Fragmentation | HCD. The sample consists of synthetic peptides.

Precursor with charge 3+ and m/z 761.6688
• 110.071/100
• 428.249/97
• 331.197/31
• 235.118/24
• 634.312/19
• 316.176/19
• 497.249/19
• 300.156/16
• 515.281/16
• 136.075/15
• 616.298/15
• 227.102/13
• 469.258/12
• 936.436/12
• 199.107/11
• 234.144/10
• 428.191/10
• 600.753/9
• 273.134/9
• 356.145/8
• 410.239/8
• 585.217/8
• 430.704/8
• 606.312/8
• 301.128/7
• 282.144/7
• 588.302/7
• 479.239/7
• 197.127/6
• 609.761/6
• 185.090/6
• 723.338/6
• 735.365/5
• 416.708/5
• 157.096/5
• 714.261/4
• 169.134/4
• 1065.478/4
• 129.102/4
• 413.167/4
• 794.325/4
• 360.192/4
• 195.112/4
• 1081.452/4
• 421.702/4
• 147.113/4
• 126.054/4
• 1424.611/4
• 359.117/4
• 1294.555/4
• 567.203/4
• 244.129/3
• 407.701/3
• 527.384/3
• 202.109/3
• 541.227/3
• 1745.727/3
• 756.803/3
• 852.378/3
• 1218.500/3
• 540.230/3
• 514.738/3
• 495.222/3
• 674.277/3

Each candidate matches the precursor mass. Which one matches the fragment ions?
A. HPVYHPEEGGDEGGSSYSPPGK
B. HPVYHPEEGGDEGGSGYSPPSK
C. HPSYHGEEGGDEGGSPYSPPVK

Result: B, HPVYHPEEGGDEGGSGYSPPSK. b and y ions matched in the spectrum: 13 for A, 16 for B and 2 for C.

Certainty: very high
Ion assignments: 110.071 is imm H, 129.102 is y1-H2O, 136.075 is imm Y, 147.113 is y1, 157.096 is y3-H2O++, 169.134 is internal PV-CO, 185.090 is internal SP, 195.112 is internal PP, 197.127 is internal PV, 199.107 is internal PE-CO, 227.102 is internal PE, 234.144 is y2, 235.118 is b2, 273.134 is internal YH-CO, 282.144 is internal SPP, 301.128 is internal YH, 316.176 is b3-H2O, 331.197 is y3, 356.145 is internal PEE, 359.117 is internal EGGD, 360.192 is internal PVY, 410.239 is y4-H2O, 413.167 is internal PEEG, 421.702 is b7-H2O++, 428.249 is y4, 430.704 is b7++, 469.258 is a4, 479.239 is b4-H2O, 495.222 is b8++, 497.249 is b4, 515.281 is y5, 585.217 is internal PEEGGD, 600.753 is b11-H2O++, 606.312 is a5, 609.761 is b11++, 616.298 is b5-H2O, 634.312 is b5, 674.277 is b12++, 735.365 is y7, 794.325 is b16-H2O++, 936.436 is y10, 1065.478 is y11, 1294.555 is y14